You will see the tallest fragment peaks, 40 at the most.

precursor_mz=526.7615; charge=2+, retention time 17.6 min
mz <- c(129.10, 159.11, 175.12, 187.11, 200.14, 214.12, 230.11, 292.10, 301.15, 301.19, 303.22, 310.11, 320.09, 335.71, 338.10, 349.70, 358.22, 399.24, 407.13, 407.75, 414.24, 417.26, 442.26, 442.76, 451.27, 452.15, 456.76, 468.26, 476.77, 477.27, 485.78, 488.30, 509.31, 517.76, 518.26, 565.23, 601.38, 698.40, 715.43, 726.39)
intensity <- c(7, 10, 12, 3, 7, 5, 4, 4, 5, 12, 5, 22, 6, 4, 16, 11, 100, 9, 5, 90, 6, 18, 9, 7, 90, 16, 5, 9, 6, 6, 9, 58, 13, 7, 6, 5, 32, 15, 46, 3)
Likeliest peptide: C(triox)SVNLANKR (prob. 90%)
Mods: trioxidation on C1
Formula: C40H73N15O16S
Monoisotopic mass: 1051.5080 Da
Matched intensity: 88%
Bond coverage: 8 of 8
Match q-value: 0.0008
Marked peaks:
159.11,internal-SV-CO
175.12,y1
187.11,internal-SV
214.12,internal-VN
301.15,internal-SVN
301.19,y5^2
303.22,y2
310.11,a3
320.09,b3-H2O
338.10,b3
349.70,y6-NH3^2
358.22,y6^2
399.24,y7-NH3^2
407.75,y7^2
414.24,internal-SVNL
417.26,y3
442.26,y8-H2O^2
442.76,y8-NH3^2
451.27,y8^2
452.15,b4
488.30,y4
517.76,p-H2O^2
565.23,b5
601.38,y5
698.40,y6-NH3
715.43,y6

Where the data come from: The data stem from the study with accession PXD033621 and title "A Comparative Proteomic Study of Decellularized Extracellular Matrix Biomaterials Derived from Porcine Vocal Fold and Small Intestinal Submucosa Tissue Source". Biological source: Sus scrofa. Conditions of this sample: material: small intestinal submucosa; treatment: decellularized (commercial). Protein cleavage by trypsin. Acquisition instrument: Orbitrap Fusion.